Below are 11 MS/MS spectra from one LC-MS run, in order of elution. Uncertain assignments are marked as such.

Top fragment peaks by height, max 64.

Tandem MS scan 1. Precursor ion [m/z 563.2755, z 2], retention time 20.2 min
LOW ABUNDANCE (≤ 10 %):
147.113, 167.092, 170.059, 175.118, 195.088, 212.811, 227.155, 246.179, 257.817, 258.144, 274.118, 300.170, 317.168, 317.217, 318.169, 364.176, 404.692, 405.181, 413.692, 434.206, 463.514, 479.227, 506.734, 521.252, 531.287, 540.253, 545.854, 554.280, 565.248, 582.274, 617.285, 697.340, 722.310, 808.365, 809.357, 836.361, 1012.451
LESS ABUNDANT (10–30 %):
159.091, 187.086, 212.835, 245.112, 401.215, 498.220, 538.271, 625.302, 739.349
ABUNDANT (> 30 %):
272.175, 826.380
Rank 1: LWSNSHRPE (almost certain, 99%)
Elemental formula: C49H72N16O15
Precursor error: +0.1 ppm
Species: Homo sapiens
Identified fragments: 159.091 [W immonium]; 245.112 [y2]; 272.175 [a2]; 274.118 [internal WS]; 300.170 [b2]; 401.215 [y3]; 404.692 [y7-H2O++]; 405.181 [y7-NH3++]; 413.692 [y7++]; 498.220 [y8-NH3++]; 506.734 [y8++]; 521.252 [y4-NH3]; 538.271 [y4]; 625.302 [y5]; 722.310 [y6-NH3]; 739.349 [y6]; 808.365 [y7-H2O]; 809.357 [y7-NH3]; 826.380 [y7]; 1012.451 [y8]

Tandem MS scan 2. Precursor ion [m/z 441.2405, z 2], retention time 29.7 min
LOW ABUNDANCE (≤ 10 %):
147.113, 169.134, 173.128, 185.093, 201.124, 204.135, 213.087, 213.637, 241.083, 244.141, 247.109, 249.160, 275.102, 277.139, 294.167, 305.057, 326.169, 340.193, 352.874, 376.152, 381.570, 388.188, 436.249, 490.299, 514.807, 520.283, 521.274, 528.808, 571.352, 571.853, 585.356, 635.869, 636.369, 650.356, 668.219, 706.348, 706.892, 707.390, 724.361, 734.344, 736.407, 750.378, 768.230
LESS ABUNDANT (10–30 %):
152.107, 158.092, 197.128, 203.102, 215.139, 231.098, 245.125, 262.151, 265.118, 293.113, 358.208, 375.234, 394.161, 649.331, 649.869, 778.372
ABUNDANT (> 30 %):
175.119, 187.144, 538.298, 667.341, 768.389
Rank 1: LTEYLSR (almost certain, 99%)
Elemental formula: C39H64N10O13
Precursor error: +1.2 ppm
Species: Homo sapiens
Identified fragments: 158.092 [y1-NH3]; 173.128 [internal LS-CO]; 175.119 [y1]; 187.144 [a2]; 197.128 [b2-H2O]; 201.124 [internal LS]; 203.102 [internal TE-CO]; 213.087 [internal TE-H2O]; 215.139 [b2]; 231.098 [internal TE]; 244.141 [y2-H2O]; 245.125 [y2-NH3]; 262.151 [y2]; 265.118 [internal EY-CO]; 275.102 [internal EY-H2O]; 293.113 [internal EY]; 326.169 [b3-H2O]; 358.208 [y3-NH3]; 375.234 [y3]; 376.152 [internal TEY-H2O]; 394.161 [internal TEY]; 520.283 [y4-H2O]; 521.274 [y4-NH3]; 538.298 [y4]; 649.331 [y5-H2O]; 667.341 [y5]; 750.378 [y6-H2O]; 768.389 [y6]

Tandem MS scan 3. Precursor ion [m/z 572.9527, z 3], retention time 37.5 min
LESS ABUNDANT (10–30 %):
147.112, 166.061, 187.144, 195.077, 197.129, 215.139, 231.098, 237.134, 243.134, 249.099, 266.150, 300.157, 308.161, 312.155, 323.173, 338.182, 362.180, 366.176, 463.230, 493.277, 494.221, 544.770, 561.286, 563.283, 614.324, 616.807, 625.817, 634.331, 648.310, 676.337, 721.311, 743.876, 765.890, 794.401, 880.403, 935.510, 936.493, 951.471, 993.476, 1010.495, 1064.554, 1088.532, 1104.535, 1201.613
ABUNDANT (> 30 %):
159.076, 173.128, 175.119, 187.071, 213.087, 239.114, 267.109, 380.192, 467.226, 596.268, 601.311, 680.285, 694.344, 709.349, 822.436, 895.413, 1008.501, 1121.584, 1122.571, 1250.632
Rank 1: LTDHGLEEISSCRQK isolated at M+1 (less likely, 25%)
Identified fragments: 147.112 [y1]; 187.144 [a2]; 197.129 [b2-H2O]; 215.139 [b2]; 312.155 [b3-H2O]; 467.226 [b4]; 616.807 [y11-NH3++]; 895.413 [b8]; 1008.501 [b9]

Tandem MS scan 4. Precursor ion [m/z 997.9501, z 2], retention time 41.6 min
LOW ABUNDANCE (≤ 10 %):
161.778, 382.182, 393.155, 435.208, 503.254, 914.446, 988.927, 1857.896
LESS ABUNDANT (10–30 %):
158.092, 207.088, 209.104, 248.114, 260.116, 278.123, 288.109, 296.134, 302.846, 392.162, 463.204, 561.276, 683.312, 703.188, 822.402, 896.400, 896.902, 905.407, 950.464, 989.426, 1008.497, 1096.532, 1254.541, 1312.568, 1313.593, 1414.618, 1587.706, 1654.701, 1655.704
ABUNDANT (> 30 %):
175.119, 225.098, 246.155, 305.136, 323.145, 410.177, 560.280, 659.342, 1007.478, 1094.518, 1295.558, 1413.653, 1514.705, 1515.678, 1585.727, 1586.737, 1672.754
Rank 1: NAHSATTW(diox)SGQYVGGAEAR (highly likely, 90%)
Elemental formula: C83H123N27O31
Precursor error: -1.1 ppm
Species: Streptomyces avidinii
Identified fragments: 158.092 [a2]; 175.119 [y1]; 207.088 [internal HS-H2O]; 209.104 [internal AH]; 225.098 [internal HS]; 246.155 [y2]; 278.123 [internal AHS-H2O]; 296.134 [internal AHS]; 305.136 [b3-H2O]; 323.145 [b3]; 382.182 [a4]; 392.162 [b4-H2O]; 393.155 [b4-NH3]; 410.177 [b4]; 463.204 [b5-H2O]; 503.254 [y5]; 560.280 [y6]; 659.342 [y7]; 683.312 [b7]; 822.402 [y8]; 896.400 [y17-H2O++]; 896.902 [y17-NH3++]; 905.407 [y17++]; 950.464 [y9]; 988.927 [p-H2O++]; 989.426 [p-NH3++]; 1007.478 [y10]; 1094.518 [y11]; 1295.558 [y12-NH3]; 1312.568 [y12]; 1413.653 [y13]; 1514.705 [y14]; 1585.727 [y15]; 1586.737 [y15 isotope]; 1655.704 [y16-NH3]; 1672.754 [y16]

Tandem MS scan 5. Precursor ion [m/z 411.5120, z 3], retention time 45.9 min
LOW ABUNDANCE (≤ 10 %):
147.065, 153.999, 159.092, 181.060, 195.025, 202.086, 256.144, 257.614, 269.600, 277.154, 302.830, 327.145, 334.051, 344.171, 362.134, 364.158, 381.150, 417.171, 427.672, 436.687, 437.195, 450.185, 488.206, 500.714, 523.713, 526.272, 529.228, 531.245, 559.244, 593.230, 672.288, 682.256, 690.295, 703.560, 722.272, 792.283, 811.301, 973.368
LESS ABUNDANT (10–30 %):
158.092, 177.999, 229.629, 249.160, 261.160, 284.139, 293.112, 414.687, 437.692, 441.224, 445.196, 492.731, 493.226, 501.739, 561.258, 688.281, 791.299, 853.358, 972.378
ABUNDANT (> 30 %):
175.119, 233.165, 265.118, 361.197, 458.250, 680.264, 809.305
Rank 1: FLYEC(cys)PWR (highly likely, 90%)
Elemental formula: C57H77N13O14S2
Precursor error: -1.0 ppm
Species: Homo sapiens
Identified fragments: 158.092 [y1-NH3]; 159.092 [W immonium]; 175.119 [y1]; 229.629 [y3++]; 233.165 [a2]; 249.160 [internal LY-CO]; 256.144 [internal PW-CO]; 261.160 [b2]; 265.118 [internal YE-CO]; 277.154 [internal LY]; 284.139 [internal PW]; 293.112 [internal YE]; 344.171 [y2-NH3]; 361.197 [y2]; 441.224 [y3-NH3]; 458.250 [y3]; 680.264 [y4]; 791.299 [y5-H2O]; 792.283 [y5-NH3]; 809.305 [y5]; 972.378 [y6]

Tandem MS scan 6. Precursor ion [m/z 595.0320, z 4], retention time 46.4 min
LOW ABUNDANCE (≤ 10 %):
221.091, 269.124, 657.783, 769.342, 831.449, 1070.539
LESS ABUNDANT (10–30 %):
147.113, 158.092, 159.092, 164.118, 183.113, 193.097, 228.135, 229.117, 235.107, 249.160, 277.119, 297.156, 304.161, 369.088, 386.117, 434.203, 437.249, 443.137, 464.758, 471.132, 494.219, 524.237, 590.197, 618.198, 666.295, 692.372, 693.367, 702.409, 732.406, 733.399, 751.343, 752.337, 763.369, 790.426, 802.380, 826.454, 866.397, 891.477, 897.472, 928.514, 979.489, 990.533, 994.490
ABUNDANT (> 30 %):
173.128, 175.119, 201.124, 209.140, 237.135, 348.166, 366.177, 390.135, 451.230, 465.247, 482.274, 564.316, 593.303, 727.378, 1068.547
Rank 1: HVEVQVFGDHHGNAVYLFER + an aluminium ion in place of three protons (+23.958 Da) (site open) (highly likely, 90%)
Species: Homo sapiens
Identified fragments: 158.092 [y1-NH3]; 175.119 [y1]; 201.124 [internal VE-CO]; 209.140 [a2]; 228.135 [internal VQ]; 229.117 [internal VE]; 237.135 [b2]; 277.119 [internal FE]; 297.156 [b5++]; 304.161 [y2]; 348.166 [b3-H2O]; 366.177 [b3]; 434.203 [y3-NH3]; 437.249 [a4]; 451.230 [y3]; 465.247 [b4]; 471.132 [internal GD(al)HH]; 494.219 [b13+++]; 564.316 [y4]; 593.303 [b5]; 692.372 [b6]; 727.378 [y5]; 826.454 [y6]; 994.490 [y8-NH3]; 1068.547 [y9]

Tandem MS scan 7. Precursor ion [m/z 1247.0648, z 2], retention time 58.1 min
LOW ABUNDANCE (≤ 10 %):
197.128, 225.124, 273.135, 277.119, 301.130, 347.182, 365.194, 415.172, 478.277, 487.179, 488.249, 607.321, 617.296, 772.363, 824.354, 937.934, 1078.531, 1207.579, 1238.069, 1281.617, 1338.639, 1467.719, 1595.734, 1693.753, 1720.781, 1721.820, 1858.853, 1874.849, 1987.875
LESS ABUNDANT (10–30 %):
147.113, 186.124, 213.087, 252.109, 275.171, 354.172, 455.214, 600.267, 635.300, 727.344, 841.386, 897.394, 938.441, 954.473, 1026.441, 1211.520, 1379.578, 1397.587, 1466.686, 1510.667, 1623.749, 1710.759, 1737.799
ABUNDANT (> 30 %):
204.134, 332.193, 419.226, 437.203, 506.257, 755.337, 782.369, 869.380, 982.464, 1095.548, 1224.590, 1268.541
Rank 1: no peptide assigned

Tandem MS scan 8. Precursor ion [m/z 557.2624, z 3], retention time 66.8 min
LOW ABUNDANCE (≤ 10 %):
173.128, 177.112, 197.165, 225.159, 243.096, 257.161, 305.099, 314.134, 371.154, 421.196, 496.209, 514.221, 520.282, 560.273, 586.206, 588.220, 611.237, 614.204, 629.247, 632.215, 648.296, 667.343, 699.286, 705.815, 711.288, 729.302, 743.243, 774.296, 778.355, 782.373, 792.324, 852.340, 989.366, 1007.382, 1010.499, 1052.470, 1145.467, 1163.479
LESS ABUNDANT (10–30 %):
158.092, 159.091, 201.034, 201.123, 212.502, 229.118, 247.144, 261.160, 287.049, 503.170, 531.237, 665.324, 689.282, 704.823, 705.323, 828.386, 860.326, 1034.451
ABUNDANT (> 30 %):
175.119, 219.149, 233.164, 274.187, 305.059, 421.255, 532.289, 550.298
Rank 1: IFVEESIYDEFVR, carrying an aluminium ion in place of three protons (+23.958 Da) at an undetermined site (highly likely, 90%)
Species: Homo sapiens
Identified fragments: 158.092 [y1-NH3]; 173.128 [internal SI-CO]; 175.119 [y1]; 201.123 [internal SI]; 219.149 [internal FV-CO]; 229.118 [internal VE]; 233.164 [a2]; 247.144 [internal FV]; 257.161 [y2-NH3]; 261.160 [b2]; 274.187 [y2]; 421.255 [y3]; 503.170 [internal SIYD(al)]; 532.289 [y4-H2O]; 550.298 [y4]; 689.282 [y5]; 852.340 [y6]; 1034.451 [y8-H2O]; 1052.470 [y8]

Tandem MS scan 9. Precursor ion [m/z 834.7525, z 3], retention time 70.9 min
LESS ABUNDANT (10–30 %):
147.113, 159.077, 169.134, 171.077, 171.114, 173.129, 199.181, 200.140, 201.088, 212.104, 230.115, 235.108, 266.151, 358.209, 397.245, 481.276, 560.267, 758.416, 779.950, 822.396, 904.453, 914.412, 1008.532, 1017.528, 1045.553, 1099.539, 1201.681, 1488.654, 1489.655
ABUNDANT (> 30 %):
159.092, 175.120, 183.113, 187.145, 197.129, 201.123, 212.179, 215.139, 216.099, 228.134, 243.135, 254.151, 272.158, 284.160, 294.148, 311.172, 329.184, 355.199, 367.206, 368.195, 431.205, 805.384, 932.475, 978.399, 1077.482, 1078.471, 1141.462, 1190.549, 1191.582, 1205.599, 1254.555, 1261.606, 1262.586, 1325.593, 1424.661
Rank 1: GGLTGLTLTSLYALYNNW(kyn)EHM(ox)K (less likely, 35%)
Identified fragments: 147.113 [y1]; 159.092 [W immonium]; 200.140 [a3]; 228.134 [b3]; 254.151 [internal GLT-H2O]; 272.158 [internal GLT]; 294.148 [y2]; 311.172 [b4-H2O]; 329.184 [b4]; 367.206 [y3-CH4SO]; 368.195 [b5-H2O]; 431.205 [y3]; 481.276 [b6-H2O]; 914.412 [y7-CH4SO]; 978.399 [y7]; 1141.462 [y8]; 1254.555 [y9]; 1325.593 [y10]; 1424.661 [y11-CH4SO]; 1488.654 [y11]; 1489.655 [y11 isotope]

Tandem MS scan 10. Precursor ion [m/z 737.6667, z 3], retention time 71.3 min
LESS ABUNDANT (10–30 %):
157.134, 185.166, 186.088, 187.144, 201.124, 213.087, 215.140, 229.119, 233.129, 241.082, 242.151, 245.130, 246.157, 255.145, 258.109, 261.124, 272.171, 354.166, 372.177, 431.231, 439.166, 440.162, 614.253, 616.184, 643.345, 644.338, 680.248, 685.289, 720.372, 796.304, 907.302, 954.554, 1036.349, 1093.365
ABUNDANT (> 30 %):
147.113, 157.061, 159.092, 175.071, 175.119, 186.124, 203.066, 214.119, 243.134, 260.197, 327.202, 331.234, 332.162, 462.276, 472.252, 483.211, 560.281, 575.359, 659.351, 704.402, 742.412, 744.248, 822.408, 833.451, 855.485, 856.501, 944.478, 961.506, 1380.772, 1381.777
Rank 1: SDLEM(ox)QYETLQEELMALK + an aluminium ion in place of three protons (+23.958 Da) (site open) (highly likely, 90%)
Species: Homo sapiens
Identified fragments: 147.113 [y1]; 175.071 [a2]; 203.066 [b2]; 260.197 [y2]; 331.234 [y3]; 354.166 [internal EEL-H2O]; 372.177 [internal EEL]; 439.166 [internal M(ox)QY]; 462.276 [y4]; 472.252 [y8-H2O++]; 575.359 [y5]; 616.184 [b5]; 644.338 [y11-NH3++]; 680.248 [b6-CH4SO]; 704.402 [y6]; 744.248 [b6]; 833.451 [y7]; 907.302 [b7]; 944.478 [y8-NH3]; 961.506 [y8]; 1036.349 [b8]

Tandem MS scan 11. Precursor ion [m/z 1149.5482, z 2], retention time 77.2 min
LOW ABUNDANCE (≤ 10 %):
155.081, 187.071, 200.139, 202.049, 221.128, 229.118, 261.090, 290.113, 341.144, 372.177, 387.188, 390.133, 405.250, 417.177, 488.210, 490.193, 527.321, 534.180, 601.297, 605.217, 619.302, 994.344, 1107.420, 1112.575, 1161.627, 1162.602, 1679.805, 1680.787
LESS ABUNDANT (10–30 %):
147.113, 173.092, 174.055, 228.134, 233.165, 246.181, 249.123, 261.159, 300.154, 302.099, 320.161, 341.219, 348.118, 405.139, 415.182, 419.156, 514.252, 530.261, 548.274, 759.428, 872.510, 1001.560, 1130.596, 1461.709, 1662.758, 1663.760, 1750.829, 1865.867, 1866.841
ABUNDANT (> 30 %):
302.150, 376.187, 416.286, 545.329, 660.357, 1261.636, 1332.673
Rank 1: ATFLDAW(diox)EAMEELVDEGLVK (highly likely, 90%)
Elemental formula: C102H156N22O36S
Precursor error: +2.0 ppm
Species: Homo sapiens
Identified fragments: 147.113 [y1]; 155.081 [b2-H2O]; 173.092 [b2]; 187.071 [internal DA]; 221.128 [internal TF-CO]; 229.118 [internal LD]; 233.165 [internal FL-CO]; 246.181 [y2]; 249.123 [internal TF]; 261.090 [internal ME]; 261.159 [internal FL]; 290.113 [internal AW(diox)]; 300.154 [internal LDA]; 302.099 [internal DEG]; 302.150 [b3-H2O]; 320.161 [b3]; 348.118 [internal W(diox)E]; 372.177 [internal EEL]; 376.187 [internal FLD]; 390.133 [internal MEE]; 405.139 [internal DAW(diox)]; 415.182 [internal DEGL]; 416.286 [y4]; 419.156 [internal AW(diox)E]; 490.193 [internal AW(diox)EA]; 527.321 [y5-H2O]; 530.261 [b5-H2O]; 534.180 [internal DAW(diox)E]; 545.329 [y5]; 548.274 [b5]; 601.297 [b6-H2O]; 619.302 [b6]; 660.357 [y6]; 759.428 [y7]; 872.510 [y8]; 1001.560 [y9]; 1112.575 [y10-H2O]; 1130.596 [y10]; 1261.636 [y11]; 1332.673 [y12]; 1461.709 [y13]; 1662.758 [y14-NH3]; 1663.760 [y14-NH3 isotope]; 1679.805 [y14]; 1750.829 [y15]; 1865.867 [y16]

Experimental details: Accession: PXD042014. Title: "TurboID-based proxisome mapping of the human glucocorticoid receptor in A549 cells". Species sampled: Homo sapiens. Recorded for this sample: strain: A549; material: cells; extract: streptavidin pull-down of biotinylated proteins. The digesting enzyme was trypsin. Tandem mass spectra were obtained on Q Exactive HF by means of HCD fragmentation.